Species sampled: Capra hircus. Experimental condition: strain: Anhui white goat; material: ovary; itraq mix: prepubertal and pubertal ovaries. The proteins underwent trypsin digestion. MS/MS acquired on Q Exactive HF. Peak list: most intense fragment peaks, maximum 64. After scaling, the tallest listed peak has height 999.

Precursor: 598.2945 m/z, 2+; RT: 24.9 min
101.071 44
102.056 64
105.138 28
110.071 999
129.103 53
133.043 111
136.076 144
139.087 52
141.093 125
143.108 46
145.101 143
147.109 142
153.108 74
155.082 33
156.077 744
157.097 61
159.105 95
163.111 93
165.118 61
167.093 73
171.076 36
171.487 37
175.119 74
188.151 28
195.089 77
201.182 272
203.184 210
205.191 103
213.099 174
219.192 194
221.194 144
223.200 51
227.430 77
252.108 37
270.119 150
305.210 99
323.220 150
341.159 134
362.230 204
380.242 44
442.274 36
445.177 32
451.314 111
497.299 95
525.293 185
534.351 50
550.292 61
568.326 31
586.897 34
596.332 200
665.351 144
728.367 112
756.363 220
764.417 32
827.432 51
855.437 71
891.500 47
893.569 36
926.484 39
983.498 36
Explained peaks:
156.077 y1 +H
213.099 y2 +G
270.119 y3 +G
341.159 y4 +A
362.230 b1 +(itraq8)-G
525.293 b2 +Y
596.332 b3 +A
756.363 b4 +C(cam)
855.437 b5 +V
926.484 b6 +A
983.498 b7 +G
195.089 y2-H2O
252.108 y3-H2O
497.299 a2
728.367 a4
110.071 immonium H
133.043 immonium C(cam)
136.076 immonium Y
Match: (itraq8)-GYAC(cam)VAGGH
Assignment confidence: very high, 99%
Modified residues: an iTRAQ 8-plex tag on the N-terminus and carbamidomethylation on C4
Elemental formula: C44[13C]7H78N15[15N]O15S
Calculated mass: 1194.5758 Da
Error: -1.2 ppm
Intensity explained: 53%
Cleavages seen: 8 of 8
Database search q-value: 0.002
Precursor neutral mass: 1194.574 Da